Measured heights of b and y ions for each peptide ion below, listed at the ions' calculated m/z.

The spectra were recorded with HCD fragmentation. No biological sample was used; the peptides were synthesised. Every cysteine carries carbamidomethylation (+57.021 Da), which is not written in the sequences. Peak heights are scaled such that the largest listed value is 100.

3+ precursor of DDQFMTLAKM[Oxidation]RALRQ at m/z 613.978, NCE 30
147.076 9 y1
231.061 30 b2
359.120 45 b3
395.721 2 y6^2
459.769 5 y7^2
487.299 1 y4
495.287 15 y8^2
506.188 15 b4
551.829 18 y9^2
602.353 63 y10^2
637.229 2 b5
667.873 100 y11^2
741.408 87 y12^2
805.437 15 y13^2

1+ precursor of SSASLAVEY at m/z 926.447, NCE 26
246.108 4 b3
311.124 11 y2
333.140 12 b4
446.225 25 b5
481.229 65 y4
517.262 100 b6
594.313 5 y5
616.330 61 b7
681.345 3 y6
745.373 39 b8

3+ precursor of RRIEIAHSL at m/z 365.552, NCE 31
110.071 100 H immonium
132.102 20 y1
157.108 3 b2^2
219.134 15 y2
278.172 45 b4^2
313.210 1 b2
334.714 21 b5^2
370.232 88 b6^2
426.294 1 b3
427.230 2 y4
438.762 28 b7^2
482.278 6 b8^2
555.336 4 b4
668.420 7 b5
739.457 16 b6

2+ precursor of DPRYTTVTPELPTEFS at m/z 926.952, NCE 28
106.050 2 y1
253.118 13 y2
369.188 1 b3
382.161 5 y3
467.735 2 b8^2
483.209 2 y4
580.261 100 y5
580.783 7 b10^2
633.299 2 b5
637.325 10 b11^2
685.851 3 b12^2
693.345 13 y6
800.896 5 b14^2
833.415 24 b7
869.438 1 y15^2
874.430 5 b15^2
919.441 28 y8
934.463 38 b8
1020.488 14 y9
1160.558 15 b10
1273.642 41 b11

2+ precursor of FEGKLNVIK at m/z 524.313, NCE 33
147.113 52 y1
260.197 25 y2
277.118 38 b2
334.140 5 b3
345.184 2 b6^2
357.747 2 y6^2
359.265 5 y3
386.258 21 y7^2
394.719 3 b7^2
450.779 14 y8^2
462.235 6 b4
473.308 18 y4
575.319 9 b5
586.392 33 y5
689.362 15 b6
714.487 8 y6
771.509 100 y7
788.430 38 b7
900.551 26 y8

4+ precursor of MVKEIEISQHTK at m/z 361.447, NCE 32
147.113 21 y1
193.113 5 y3^2
231.116 5 b2
248.160 34 y2
300.659 27 y5^2
359.211 3 b3
385.219 59 y3
422.236 4 b7^2
488.254 14 b4
513.278 10 y4
600.310 100 y5
606.833 2 y10^2
713.394 20 y6
730.380 2 b6
842.437 16 y7
955.521 3 y8
1084.563 2 y9

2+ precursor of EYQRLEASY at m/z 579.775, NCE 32
182.081 100 y1
269.113 64 y2
293.113 4 b2
340.150 2 y3
410.203 2 b6^2
577.273 14 b4
690.357 12 b5
738.378 13 y6
819.400 56 b6
866.437 28 y7
890.437 43 b7
977.469 28 b8

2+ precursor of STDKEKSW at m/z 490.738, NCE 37
189.087 47 b2
205.097 100 y1
292.129 53 y2
339.184 15 y5^2
345.177 29 b6^2
396.698 21 y6^2
420.224 30 y3
447.222 33 y7^2
549.267 32 y4
561.251 45 b5
677.362 44 y5
689.346 14 b6
776.378 11 b7
792.389 36 y6

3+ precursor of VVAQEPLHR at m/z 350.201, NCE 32
156.593 1 y2^2
175.119 34 y1
199.144 8 b2
261.661 9 y4^2
312.178 18 y2
425.262 11 y3
425.730 2 y7^2
522.315 100 y4
651.357 33 y5
779.416 10 y6
850.453 8 y7

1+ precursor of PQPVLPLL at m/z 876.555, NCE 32
226.119 100 b2
323.171 11 b3
342.239 56 y3
422.240 57 b4
455.323 11 y4
535.324 44 b5
632.377 4 b6
651.444 24 y6
745.461 4 b7

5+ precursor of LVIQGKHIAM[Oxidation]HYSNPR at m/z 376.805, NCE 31
136.589 9 y2^2
175.119 26 y1
213.160 25 b2
272.172 57 y2
318.659 2 y5^2
386.215 15 y3
387.188 33 y6^2
414.533 7 y10^3
457.231 2 y11^3
460.706 5 y7^2
473.247 100 y4
476.238 7 y12^3
496.224 12 y8^2
518.925 6 y13^3
552.766 8 y9^2
556.619 8 y14^3
621.296 13 y10^2
636.310 79 y5
685.343 2 y11^2
713.854 10 y12^2
773.369 25 y6
991.441 6 y8
1104.526 2 y9

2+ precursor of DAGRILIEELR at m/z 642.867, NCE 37
175.119 46 y1
187.071 12 b2
244.093 3 b3
288.203 88 y2
400.194 12 b4
417.246 14 y3
434.748 1 b8^2
513.278 3 b5
521.324 2 y8^2
546.288 11 y4
549.835 4 y9^2
585.354 100 y10^2
626.362 9 b6
659.372 19 y5
739.446 9 b7
772.456 25 y6
868.489 17 b8
885.540 19 y7
997.531 29 b9
1110.615 4 b10

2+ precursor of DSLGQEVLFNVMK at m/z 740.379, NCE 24
147.113 13 y1
203.066 12 b2
278.153 25 y2
316.150 10 b3
373.172 18 b4
377.222 8 y3
491.265 36 y4
501.230 12 b5
554.297 6 y9^2
582.808 5 y10^2
630.273 17 b6
638.333 47 y5
639.350 26 y11^2
729.341 16 b7
751.417 57 y6
842.425 6 b8
850.486 48 y7
979.528 63 y8
989.494 5 b9
1107.587 22 y9
1164.608 100 y10
1202.605 7 b11
1277.692 6 y11

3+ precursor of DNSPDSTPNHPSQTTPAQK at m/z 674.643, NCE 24
230.077 30 b2
275.171 1 y2
317.109 17 b3
443.261 4 y4
479.254 4 y9^2
547.783 2 y10^2
653.331 29 y12^2
703.855 9 y13^2
717.269 1 b7
747.371 14 y14^2
804.884 14 y15^2
853.411 100 y16^2
896.927 23 y17^2
957.500 6 y9
1305.655 1 y12